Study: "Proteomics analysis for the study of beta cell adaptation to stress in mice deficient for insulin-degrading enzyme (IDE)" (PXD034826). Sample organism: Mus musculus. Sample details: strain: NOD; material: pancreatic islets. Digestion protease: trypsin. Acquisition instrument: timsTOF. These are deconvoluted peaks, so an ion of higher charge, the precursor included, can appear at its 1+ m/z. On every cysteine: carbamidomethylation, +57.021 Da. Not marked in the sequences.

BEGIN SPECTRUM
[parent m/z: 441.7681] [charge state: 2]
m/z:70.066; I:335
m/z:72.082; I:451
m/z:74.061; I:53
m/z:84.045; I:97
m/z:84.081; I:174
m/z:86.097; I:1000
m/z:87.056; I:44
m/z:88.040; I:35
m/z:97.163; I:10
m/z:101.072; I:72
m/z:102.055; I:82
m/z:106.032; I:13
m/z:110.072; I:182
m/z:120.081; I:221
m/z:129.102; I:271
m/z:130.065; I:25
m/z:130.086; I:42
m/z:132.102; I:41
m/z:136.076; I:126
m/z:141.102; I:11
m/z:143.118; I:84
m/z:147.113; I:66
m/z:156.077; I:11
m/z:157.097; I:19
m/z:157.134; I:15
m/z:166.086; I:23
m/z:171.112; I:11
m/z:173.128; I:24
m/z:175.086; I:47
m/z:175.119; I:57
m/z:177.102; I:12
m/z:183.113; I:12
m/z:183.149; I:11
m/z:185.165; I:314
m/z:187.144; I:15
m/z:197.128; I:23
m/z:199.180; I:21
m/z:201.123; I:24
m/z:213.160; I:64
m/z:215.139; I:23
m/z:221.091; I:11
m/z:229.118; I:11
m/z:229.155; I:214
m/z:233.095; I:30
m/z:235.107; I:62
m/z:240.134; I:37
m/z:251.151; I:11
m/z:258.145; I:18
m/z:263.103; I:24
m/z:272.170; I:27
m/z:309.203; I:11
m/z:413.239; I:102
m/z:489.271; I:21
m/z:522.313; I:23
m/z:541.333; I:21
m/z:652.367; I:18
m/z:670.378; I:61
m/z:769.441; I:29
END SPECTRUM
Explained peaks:
ion	m/z
immonium P	70.066
immonium V	72.082
immonium E-H2O	84.045
immonium K-NH3	84.081
immonium L/I	86.097
immonium E	102.055
y1	132.102
a2	185.165
int. VE-CO	201.123
b2	213.160
int. VE	229.118
y2	229.155
int. EK-H2O	240.134
int. EK	258.145
y4	413.239
y5	541.333
y6-H2O	652.367
y6	670.378
y7	769.441
Top hit: LVEKPSPL
Est. probability: 0.85
Mods: none; Chemical formula: C41H71N9O12; Precursor mass error: -0.6 ppm; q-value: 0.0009; Protein match: Coatomer subunit beta (Copb1, Q9JIF7); Location: 768-775; Species: Mus musculus; Measured neutral mass: 881.522 Da